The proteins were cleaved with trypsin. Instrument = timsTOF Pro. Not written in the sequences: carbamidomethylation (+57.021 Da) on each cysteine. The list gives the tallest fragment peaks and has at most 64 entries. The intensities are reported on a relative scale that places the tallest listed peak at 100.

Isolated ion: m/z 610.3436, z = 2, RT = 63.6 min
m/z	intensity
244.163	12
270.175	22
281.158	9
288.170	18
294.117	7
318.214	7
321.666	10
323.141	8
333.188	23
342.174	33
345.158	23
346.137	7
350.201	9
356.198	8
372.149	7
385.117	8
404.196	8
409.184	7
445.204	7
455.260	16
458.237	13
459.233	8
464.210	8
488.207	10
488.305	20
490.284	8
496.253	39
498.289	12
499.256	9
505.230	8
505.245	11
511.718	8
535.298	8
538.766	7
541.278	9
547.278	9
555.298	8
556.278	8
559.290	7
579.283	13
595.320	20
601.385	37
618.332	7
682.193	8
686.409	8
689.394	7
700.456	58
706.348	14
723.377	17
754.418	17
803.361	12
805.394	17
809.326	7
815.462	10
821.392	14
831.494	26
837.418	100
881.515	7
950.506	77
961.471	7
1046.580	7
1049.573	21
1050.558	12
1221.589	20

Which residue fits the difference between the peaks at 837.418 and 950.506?
With a residue mass of 113.084, leucine or isoleucine (L/I) matches the gap of 113.088.

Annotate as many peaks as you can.
mz,ion
333.188,y2+
496.253,y3+
595.320,y4+
723.377,y5+
837.418,y6+
950.506,y7+
1049.573,y8+
270.175,b3+
706.348,y5-NH3+
342.174,int NQV
455.260,int VLNQ

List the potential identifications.
GIVLNQVYWK (99%)

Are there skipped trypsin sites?
No missed cleavages.

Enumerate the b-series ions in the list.
b3.

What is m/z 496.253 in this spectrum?
The ion observed at m/z 496.253 is y3+. It represents the last 3 residues (YWK), charge 1+.

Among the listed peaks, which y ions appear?
y2, y3, y4, y5, y6, y7 and y8.